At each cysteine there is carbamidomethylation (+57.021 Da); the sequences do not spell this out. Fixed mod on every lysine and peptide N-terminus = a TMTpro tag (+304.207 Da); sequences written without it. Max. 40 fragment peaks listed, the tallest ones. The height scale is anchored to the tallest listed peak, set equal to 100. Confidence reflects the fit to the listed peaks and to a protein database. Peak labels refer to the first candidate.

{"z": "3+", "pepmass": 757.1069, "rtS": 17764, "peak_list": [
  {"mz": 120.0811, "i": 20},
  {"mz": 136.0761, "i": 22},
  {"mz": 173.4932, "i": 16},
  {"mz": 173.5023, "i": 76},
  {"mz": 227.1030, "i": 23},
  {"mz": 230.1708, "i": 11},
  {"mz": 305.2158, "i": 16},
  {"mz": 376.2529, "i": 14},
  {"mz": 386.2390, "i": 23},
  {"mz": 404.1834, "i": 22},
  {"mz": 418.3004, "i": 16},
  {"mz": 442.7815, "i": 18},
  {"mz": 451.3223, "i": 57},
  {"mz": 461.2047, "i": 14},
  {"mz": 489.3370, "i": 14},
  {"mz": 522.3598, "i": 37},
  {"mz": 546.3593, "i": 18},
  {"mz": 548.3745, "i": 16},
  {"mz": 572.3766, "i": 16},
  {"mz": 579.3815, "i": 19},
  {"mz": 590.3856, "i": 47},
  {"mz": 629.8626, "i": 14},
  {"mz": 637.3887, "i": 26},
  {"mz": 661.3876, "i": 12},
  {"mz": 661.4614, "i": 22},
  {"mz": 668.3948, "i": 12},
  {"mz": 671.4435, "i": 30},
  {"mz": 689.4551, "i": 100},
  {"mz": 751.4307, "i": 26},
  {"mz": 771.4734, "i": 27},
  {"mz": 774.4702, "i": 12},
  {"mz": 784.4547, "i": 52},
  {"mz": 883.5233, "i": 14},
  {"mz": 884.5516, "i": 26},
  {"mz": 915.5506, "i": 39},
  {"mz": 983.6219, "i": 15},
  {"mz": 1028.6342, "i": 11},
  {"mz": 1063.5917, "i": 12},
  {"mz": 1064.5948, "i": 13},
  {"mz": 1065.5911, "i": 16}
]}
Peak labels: y1 +K at 451.3223; y2 +A at 522.3598; y3 +G at 579.3815; y5 +GD at 751.4307; b1 +L at 418.3004; b2 +A at 489.3370; b3 +G at 546.3593; b5 +PQ at 771.4734; b6 +L at 884.5516; b7 +V at 983.6219; imm F at 120.0811; cleaved tag at 305.2158
Possible sequences:
1) LAGPQLVQM[+15.9949]FIGDGAK	highly likely
Modified residues: oxidation on M9 | Molecular formula: C90[13C]14H171N21[15N]4O28S | Precursor error: +8.4 ppm | Bond coverage: 10 of 15 | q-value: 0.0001 | Neutral mass: 2268.299 Da | Residues the ladder does not order: P4-Q5, Q8-I11, G12-D13
Probably mixed in: ALTVPELTQQVFDAK/3 at m/z 756.77, with b3 at 590.3856; y3 at 637.3887; b4 at 689.4551; y4 at 784.4547; y5 at 883.5233; b6 at 915.5506; b7 at 1028.6342

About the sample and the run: Species sampled: Mus musculus. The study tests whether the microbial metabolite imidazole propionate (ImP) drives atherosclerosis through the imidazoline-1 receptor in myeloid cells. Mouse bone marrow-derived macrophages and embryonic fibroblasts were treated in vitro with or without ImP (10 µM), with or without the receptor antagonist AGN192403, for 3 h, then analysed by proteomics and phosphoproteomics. Protein digestion was performed with trypsin. Acquisition details: instrument Orbitrap Fusion, fragmentation HCD.